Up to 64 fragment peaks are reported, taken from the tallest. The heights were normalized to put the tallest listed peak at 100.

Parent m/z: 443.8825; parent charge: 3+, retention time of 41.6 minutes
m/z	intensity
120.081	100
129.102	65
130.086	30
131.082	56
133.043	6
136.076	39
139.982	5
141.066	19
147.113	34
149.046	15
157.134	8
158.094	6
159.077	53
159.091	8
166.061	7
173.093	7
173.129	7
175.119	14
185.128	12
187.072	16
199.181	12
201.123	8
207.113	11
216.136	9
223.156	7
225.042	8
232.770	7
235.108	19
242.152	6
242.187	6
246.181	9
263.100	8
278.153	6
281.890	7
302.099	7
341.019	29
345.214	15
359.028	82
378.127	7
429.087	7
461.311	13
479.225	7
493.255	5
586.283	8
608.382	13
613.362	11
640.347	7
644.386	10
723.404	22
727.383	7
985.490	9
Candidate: GTGEDFDFSKVK (very high, 99%)
Calculated monoisotopic mass: 1328.6248 Da
Order taken from the database: G1-T2, G3-E4, D5-F6, S9-K10
Labelled peaks: immonium F (120.081), y1-H2O (129.102), y1-NH3 (130.086), a2 (131.082), b2-H2O (141.066), y1 (147.113), b2 (159.077), GE internal (187.072), FS-CO internal (207.113), SK internal (216.136), FS internal (235.108), y2 (246.181), DF internal (263.100), GED internal (302.099), DFD internal (378.127), y4 (461.311), y8^2+ (493.255), y10^2+ (586.283), y5 (608.382), y6 (723.404), y8 (985.490)

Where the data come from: enzyme=trypsin. The measurements were made on Q Exactive HF.